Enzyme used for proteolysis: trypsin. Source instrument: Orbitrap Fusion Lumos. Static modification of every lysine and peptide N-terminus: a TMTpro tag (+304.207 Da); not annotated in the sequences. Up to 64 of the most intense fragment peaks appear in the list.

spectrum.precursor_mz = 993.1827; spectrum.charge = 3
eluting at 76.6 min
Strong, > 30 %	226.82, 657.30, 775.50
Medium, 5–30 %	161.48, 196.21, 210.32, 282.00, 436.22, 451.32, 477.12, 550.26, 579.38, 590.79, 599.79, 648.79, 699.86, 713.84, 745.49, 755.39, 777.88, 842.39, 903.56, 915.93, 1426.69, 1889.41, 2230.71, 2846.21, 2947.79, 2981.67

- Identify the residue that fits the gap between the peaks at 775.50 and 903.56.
  Observed 128.06, residue mass 128.06, matched to glutamine (Q).

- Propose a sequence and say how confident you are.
  GGEHADNNVDIQEFMIQPVGAK
Reliability: 0.99

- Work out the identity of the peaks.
  b6^2: 436.22
y1: 451.32
b8^2: 550.26
y3: 579.38
b9-H2O^2: 590.79
b9^2: 599.79
b10-NH3^2: 648.79
b10^2: 657.30
b11^2: 713.84
y5: 775.50
b12^2: 777.88
b13^2: 842.39
y6: 903.56
b14^2: 915.93
b11: 1426.69